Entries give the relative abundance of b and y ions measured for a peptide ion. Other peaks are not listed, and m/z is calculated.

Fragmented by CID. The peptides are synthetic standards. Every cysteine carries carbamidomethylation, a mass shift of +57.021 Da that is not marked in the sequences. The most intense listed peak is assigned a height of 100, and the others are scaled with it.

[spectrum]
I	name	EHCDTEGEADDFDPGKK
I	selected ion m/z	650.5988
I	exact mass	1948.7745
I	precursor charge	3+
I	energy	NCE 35
215.145 = 28.0 y4^2; 267.109 = 4.0 b2; 272.658 = 2.0 y5^2; 275.208 = 1.0 y2; 332.229 = 3.0 y3;
346.192 = 14.0 y6^2; 403.706 = 11.0 y7^2; 427.139 = 2.0 b3; 429.282 = 100.0 y4; 461.219 = 8.0 y8^2;
479.664 = 2.0 b8^2; 496.738 = 17.0 y9^2; 515.183 = 2.0 b9^2; 542.166 = 3.0 b4; 544.309 = 10.0 y5;
561.259 = 3.0 y10^2; 572.696 = 2.0 b10^2; 589.770 = 21.0 y11^2; 630.209 = 4.0 b11^2; 643.214 = 2.0 b5;
691.377 = 13.0 y6; 703.744 = 1.0 b12^2; 704.815 = 11.0 y13^2; 761.257 = 32.0 b13^2; 762.328 = 20.0 y14^2;
772.257 = 5.0 b6; 806.404 = 15.0 y7; 829.278 = 3.0 b7; 842.344 = 100.0 y15^2; 902.342 = 9.0 b16^2;
910.873 = 1.0 y16^2; 921.431 = 25.0 y8; 958.321 = 7.0 b8; 992.468 = 12.0 y9; 1029.358 = 2.0 b9;
1144.385 = 3.0 b10; 1178.532 = 1.0 y11; 1259.412 = 2.0 b11; 1521.507 = 2.0 b13

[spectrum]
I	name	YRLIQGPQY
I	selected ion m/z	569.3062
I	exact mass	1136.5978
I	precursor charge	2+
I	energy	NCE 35
182.081 = 5.0 y1; 310.140 = 4.0 y2; 320.172 = 12.0 b2; 366.214 = 2.0 b6^2; 407.193 = 15.0 y3;
414.740 = 4.0 b7^2; 433.256 = 5.0 b3; 464.214 = 84.0 y4; 478.769 = 82.0 b8^2; 546.340 = 78.0 b4;
592.273 = 34.0 y5; 674.398 = 100.0 b5; 705.357 = 4.0 y6; 731.420 = 19.0 b6; 818.441 = 15.0 y7;
828.473 = 5.0 b7; 956.531 = 21.0 b8

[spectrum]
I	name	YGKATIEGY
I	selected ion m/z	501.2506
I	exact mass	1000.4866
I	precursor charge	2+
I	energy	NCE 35
182.081 = 84.0 y1; 221.092 = 8.0 b2; 239.103 = 68.0 y2; 261.140 = 2.0 b5^2; 317.682 = 2.0 b6^2;
349.187 = 11.0 b3; 368.145 = 19.0 y3; 382.203 = 6.0 b7^2; 391.208 = 3.0 y7^2; 410.714 = 33.0 b8^2;
419.719 = 14.0 y8^2; 420.224 = 17.0 b4; 481.229 = 17.0 y4; 521.272 = 17.0 b5; 582.277 = 9.0 y5;
634.356 = 56.0 b6; 653.314 = 11.0 y6; 763.398 = 100.0 b7; 781.409 = 14.0 y7; 820.420 = 70.0 b8;
838.430 = 15.0 y8